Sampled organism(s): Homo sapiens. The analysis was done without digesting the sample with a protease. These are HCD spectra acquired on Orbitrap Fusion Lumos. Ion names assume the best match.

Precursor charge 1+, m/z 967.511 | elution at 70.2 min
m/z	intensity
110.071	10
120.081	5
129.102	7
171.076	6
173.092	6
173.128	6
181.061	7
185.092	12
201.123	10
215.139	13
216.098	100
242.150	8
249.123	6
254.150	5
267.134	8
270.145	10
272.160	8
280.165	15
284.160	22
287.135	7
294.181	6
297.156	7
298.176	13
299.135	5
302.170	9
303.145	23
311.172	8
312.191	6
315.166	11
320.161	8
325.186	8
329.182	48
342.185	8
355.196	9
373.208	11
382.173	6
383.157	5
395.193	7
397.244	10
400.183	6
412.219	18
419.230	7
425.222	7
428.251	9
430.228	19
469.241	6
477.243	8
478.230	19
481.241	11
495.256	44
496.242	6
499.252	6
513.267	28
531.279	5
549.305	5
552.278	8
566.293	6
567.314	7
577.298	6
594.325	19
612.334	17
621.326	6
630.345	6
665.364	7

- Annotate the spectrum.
  267.134 [y2], 216.098 [b2], 329.182 [b3], 430.228 [b4], 531.279 [b5], 630.345 [b6], 249.123 [y2-H2O], 320.161 [y3-H2O], 419.230 [y4-H2O], 621.326 [y6-H2O], 412.219 [b4-H2O], 513.267 [b5-H2O], 612.334 [b6-H2O], 254.150 [TVA-H2O internal], 272.160 [TVA internal], 284.160 [TTV-H2O internal], 302.170 [TTV internal], 373.208 [TTVA internal], 120.081 [imm. F]

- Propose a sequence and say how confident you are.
  * SQITTVATF (prob. 99%)